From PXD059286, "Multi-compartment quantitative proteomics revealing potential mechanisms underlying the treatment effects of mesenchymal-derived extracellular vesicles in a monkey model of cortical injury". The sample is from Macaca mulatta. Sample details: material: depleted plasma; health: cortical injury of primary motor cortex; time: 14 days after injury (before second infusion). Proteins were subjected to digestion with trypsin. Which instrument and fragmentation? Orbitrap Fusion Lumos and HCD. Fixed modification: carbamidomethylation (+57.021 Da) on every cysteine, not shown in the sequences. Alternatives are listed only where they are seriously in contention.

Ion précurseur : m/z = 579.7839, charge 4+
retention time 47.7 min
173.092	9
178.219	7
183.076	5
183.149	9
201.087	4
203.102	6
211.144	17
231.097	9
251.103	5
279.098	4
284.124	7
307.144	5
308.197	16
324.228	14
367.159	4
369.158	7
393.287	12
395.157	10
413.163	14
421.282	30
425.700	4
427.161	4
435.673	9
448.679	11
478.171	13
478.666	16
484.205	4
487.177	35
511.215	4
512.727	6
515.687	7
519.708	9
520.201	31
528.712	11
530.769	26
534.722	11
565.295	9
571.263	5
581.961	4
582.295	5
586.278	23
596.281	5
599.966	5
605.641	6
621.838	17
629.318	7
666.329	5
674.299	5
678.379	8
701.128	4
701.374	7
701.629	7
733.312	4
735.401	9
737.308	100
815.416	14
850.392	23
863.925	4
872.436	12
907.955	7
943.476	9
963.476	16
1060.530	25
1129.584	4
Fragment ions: 307.144 [y2] | 674.299 [y5] | 1129.584 [y9] | 565.295 [y9++] | 621.838 [y10++] | 678.379 [y11++] | 735.401 [y12++] | 815.416 [y13++] | 872.436 [y14++] | 581.961 [y14+++] | 907.955 [y15++] | 605.641 [y15+++] | 943.476 [y16++] | 629.318 [y16+++] | 201.087 [b2] | 863.925 [y14-NH3++] | 183.076 [b2-H2O] | 284.124 [b3-H2O] | 413.163 [b4-H2O] | 484.205 [b5-H2O] | 173.092 [a2] | 582.295 [y14+++ M+1]
Peptide: EATEAANCNLLAKKQYGFCK
Assignment confidence: 99%
Other candidates: none
Monoisotopic mass: 2315.1038 Da; Bond coverage: 11 of 19